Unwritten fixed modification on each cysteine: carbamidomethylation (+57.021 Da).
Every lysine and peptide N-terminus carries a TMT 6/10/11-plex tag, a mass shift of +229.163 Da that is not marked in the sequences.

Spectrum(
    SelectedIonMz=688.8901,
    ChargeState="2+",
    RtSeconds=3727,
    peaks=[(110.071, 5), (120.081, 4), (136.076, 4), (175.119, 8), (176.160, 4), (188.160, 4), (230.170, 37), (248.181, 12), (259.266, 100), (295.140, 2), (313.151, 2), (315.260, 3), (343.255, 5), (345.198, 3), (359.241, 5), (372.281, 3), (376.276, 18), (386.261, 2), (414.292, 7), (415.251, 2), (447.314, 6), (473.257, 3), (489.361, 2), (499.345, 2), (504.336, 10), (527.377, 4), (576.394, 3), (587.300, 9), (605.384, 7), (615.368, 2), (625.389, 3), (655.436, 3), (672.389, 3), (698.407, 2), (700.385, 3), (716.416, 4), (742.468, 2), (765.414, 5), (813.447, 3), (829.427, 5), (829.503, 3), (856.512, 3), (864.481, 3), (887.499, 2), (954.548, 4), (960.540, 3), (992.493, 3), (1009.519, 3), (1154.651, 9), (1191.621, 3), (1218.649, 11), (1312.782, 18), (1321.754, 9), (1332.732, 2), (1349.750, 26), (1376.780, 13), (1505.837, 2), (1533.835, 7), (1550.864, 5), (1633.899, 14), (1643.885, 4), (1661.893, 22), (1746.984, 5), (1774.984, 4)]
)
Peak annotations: 175.119 -> y1, 230.170 -> tag ion, 415.251 -> b2, 473.257 -> y8-NH3++, 615.368 -> b4, 698.407 -> b5-H2O, 716.416 -> b5, 829.503 -> b6, 960.540 -> b7, 1376.780 -> precursor
Candidate peptides:
#1 ANLSTLMIER (confidence 0.90)
Modified residues: only the fixed ones
Formula: C56[13C]4H106N15[15N]O18S
Explained intensity: 16%
Protein match: Thioredoxin reductase (trxB, P80880)
Location: 28-37
Precursor neutral mass: 1375.766 Da
Order taken from the database: A1-N2, L3-S4, I8-E9
Probably mixed in: DQNIEYKPSQIIVCTGAK, 4+, precursor 688.64. Ions: 376.276 -> y1, 447.314 -> y2, 504.336 -> y3, 587.300 -> b3, 605.384 -> y4, 700.385 -> b4, 765.414 -> y5, 829.427 -> b5, 864.481 -> y6, 992.493 -> b6, 1349.750 -> b7, 1533.835 -> b9, 1661.893 -> b10, 1774.984 -> b11

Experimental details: This one is from Bacillus subtilis PY79. Experimental condition: strain: PY79; material: mature spores; extract: high pH reversed-phase peptide fraction; fraction: 5. Protein digestion was performed with trypsin. What were the spectra measured on? Orbitrap Fusion.